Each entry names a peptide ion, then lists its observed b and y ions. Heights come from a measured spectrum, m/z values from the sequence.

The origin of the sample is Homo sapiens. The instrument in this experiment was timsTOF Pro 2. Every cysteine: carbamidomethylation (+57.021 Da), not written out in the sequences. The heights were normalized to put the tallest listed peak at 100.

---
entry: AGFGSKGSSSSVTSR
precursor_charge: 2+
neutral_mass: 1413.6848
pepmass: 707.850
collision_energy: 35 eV
mzs: [363.199, 420.188, 548.283, 549.299, 605.304, 636.331, 692.336, 723.363, 810.395, 866.400, 867.417, 995.512, 1052.501, 1082.544, 1139.565]
intensities: [81, 75, 59, 29, 79, 65, 15, 68, 60, 84, 80, 100, 47, 36, 51]
ann: ["y3", "b5", "b6", "y5", "b7", "y6", "b8", "y7", "y8", "b10", "y9", "y10", "b12", "y11", "y12"]

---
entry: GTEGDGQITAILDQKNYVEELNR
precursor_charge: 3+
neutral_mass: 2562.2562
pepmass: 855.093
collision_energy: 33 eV
mzs: [266.148, 288.119, 345.140, 402.246, 460.167, 517.189, 518.757, 531.289, 582.804, 645.247, 646.833, 660.331, 704.347, 758.332, 759.400, 760.889, 817.431, 821.408, 852.949, 859.379, 902.939, 903.473, 922.463, 930.416, 952.473, 960.015, 1024.045, 1036.506, 1043.500, 1052.555, 1110.069, 1138.579, 1156.584, 1164.601, 1195.079, 1203.101, 1271.611, 1292.659]
intensities: [31, 27, 36, 7, 77, 52, 62, 39, 39, 16, 60, 34, 58, 83, 43, 43, 7, 34, 69, 38, 31, 100, 28, 15, 64, 53, 87, 31, 15, 42, 75, 62, 44, 39, 34, 42, 31, 31]
ann: ["y4^2", "b3", "b4", "y3", "b5", "b6", "y8^2", "y4", "y9^2", "b7", "y10^2", "y5", "y11^2", "b8", "y6", "y12^2", "y13^2", "b16^2", "y14^2", "b9", "b17^2", "y15^2", "y7", "b10", "b18^2", "y16^2", "y17^2", "y8", "b11", "y18^2", "y19^2", "y20^2", "b12", "y9", "b22^2", "y21^2", "b13", "y10"]

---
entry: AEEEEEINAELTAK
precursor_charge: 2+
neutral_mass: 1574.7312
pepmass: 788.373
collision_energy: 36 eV
mzs: [330.130, 459.172, 588.215, 632.361, 717.257, 746.404, 830.341, 859.488, 944.384, 988.531, 1117.573, 1246.616, 1257.548]
intensities: [48, 65, 83, 56, 81, 100, 62, 12, 32, 73, 24, 12, 44]
ann: ["b3", "b4", "b5", "y6", "b6", "y7", "b7", "y8", "b8", "y9", "y10", "y11", "b11"]

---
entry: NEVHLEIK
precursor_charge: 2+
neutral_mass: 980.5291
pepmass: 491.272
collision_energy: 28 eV
mzs: [244.093, 260.197, 343.161, 389.239, 480.220, 502.324, 593.304, 639.382, 722.347, 738.451, 835.431, 867.493]
intensities: [44, 12, 49, 31, 37, 46, 17, 64, 57, 100, 24, 26]
ann: ["b2", "y2", "b3", "y3", "b4", "y4", "b5", "y5", "b6", "y6", "b7", "y7"]